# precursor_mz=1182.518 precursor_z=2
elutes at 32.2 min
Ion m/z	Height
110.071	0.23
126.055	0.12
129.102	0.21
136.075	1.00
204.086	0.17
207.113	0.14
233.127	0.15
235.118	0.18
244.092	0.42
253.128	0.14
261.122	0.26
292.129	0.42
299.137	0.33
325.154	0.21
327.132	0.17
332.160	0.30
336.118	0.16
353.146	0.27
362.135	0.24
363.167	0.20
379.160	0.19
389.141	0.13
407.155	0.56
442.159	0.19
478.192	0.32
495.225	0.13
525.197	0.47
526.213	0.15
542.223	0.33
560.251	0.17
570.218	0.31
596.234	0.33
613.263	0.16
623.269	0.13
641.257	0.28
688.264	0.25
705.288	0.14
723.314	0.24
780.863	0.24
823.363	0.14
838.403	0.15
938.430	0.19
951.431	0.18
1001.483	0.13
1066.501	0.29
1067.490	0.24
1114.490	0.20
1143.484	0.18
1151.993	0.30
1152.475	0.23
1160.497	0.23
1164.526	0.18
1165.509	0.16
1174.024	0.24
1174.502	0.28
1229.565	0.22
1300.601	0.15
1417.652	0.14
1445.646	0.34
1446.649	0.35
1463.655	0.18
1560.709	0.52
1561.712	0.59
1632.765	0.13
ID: YYDGAYAPYAYGASKYYGSHP - 0.98
Theoretical neutral mass: 2363.0171 Da; Cleavages seen: 12 of 20; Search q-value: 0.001; Protein: Cuticle protein 12.5-like isoform X1 (LOC103514025, A0A1S3D9B9); Location: 177-197; Protein's organism: Diaphorina citri; Measured neutral mass: 2363.021 Da
Interpreted peaks: {"immonium H": 110.071, "immonium Y": 136.075, "y2-H2O": 235.118, "DGA internal": 244.092, "y2": 253.128, "GAY internal": 292.129, "a2": 299.137, "b2": 327.132, "YAP internal": 332.160, "YDG internal": 336.118, "GAYA internal": 363.167, "YGAS internal": 379.160, "YDGA internal": 407.155, "b3": 442.159, "YAPY internal": 495.225, "a5": 542.223, "y5": 560.251, "b5": 570.218, "y6-H2O": 705.288, "y6": 723.314, "y14^2+": 780.863, "y8": 938.430, "y10": 1066.501, "precursor-NH3^2+": 1174.024, "y11": 1229.565, "y12": 1300.601, "y13-H2O": 1445.646, "y13-NH3": 1446.649, "y13": 1463.655, "y14": 1560.709, "y14 13C": 1561.712}

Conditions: The sample is from Diaphorina citri. The experiment did not involve protease digestion of the sample. Measurements were performed with Orbitrap Fusion Lumos as the instrument.